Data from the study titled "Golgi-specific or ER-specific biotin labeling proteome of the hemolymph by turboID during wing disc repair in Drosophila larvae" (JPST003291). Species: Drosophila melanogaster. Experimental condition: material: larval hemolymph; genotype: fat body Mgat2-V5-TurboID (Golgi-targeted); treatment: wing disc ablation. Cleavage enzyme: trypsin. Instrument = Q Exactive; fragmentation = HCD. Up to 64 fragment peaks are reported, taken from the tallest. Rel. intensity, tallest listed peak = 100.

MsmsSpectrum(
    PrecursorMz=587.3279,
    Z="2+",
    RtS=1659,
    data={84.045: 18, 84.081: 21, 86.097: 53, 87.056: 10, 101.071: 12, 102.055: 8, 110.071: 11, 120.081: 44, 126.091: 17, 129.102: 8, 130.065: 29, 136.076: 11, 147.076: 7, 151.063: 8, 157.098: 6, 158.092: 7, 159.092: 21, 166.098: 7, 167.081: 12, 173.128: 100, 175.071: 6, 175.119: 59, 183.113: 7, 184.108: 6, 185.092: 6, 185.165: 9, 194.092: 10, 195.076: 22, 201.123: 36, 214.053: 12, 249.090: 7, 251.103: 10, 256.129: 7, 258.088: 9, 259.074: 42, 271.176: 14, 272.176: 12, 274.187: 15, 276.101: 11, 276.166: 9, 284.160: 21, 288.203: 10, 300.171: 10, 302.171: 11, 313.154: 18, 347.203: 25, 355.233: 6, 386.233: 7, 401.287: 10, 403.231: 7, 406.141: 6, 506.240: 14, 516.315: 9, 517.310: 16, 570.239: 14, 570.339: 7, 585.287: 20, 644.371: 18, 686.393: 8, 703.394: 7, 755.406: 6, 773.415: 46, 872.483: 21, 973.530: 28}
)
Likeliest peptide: SLTVEQLEVR [high]
Modified residues: none
Elemental formula: C50H88N14O18
Theoretical neutral mass: 1172.6401 Da
Error: +1.0 ppm
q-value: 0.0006
From protein: Tiggrin (Tig, Q9VMD9)
Residues: 727-736
Peptide ends: one end was not made by the enzyme
Fragment annotation: 84.045 = immonium E-H2O, 86.097 = immonium L/I, 101.071 = immonium Q, 102.055 = immonium E, 158.092 = y1-NH3, 173.128 = a2, 175.119 = y1, 183.113 = b2-H2O, 201.123 = b2, 274.187 = y2, 284.160 = b3-H2O, 302.171 = b3, 403.231 = y3, 516.315 = y4, 644.371 = y5, 755.406 = y6-H2O, 773.415 = y6, 872.483 = y7, 973.530 = y8